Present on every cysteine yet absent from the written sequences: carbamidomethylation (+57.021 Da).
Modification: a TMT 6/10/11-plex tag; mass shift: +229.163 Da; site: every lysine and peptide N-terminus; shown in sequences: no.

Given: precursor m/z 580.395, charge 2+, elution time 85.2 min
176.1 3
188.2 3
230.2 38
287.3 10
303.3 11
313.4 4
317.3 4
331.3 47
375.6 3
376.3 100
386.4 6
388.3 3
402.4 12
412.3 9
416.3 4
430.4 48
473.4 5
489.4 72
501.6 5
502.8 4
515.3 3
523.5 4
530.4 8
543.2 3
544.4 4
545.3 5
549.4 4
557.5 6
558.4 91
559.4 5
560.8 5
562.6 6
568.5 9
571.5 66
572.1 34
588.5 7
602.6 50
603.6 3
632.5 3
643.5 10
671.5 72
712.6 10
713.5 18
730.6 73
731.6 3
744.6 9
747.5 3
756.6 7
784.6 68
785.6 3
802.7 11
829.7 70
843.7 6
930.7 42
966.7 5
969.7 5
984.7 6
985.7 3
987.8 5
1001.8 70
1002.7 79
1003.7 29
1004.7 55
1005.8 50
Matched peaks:
| m/z | ion |
|---|---|
| 376.3 | y(1)+ |
| 671.5 | b(5)+ |
| 489.4 | y(2)+ |
| 784.6 | b(6)+ |
| 571.5 | p-H2O++ |
| 643.5 | a(5)+ |
| 744.6 | y(5)+ |
| 756.6 | a(6)+ |
| 588.5 | y(3)+ |
| 843.7 | y(6)+ |
| 473.4 | b(3)+ |
| 317.3 | b(1)+ |
| 416.3 | b(2)+ |
| 785.6 | b(6)+ isotope |
| 388.3 | a(2)+ |
Leading candidate: SVGVVLK 75%; else SLGLAIK 20%
Different peptides fit this precursor.

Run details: Taxon: Homo sapiens. Conditions of this sample: run type: fraction series; strain: Jurkat; material: cells; health: T-cell acute lymphoblastic leukemia cell line; time: 4 hours; tmt channels: vehicle (DMSO) x3, ALV1 1 µM, ALV2 1 µM; fraction: 13. Protease used: trypsin. The mass spectrometer used was Orbitrap Fusion Lumos, with CID as the fragmentation method. The fragment scans are low resolution (about ±0.5 m/z).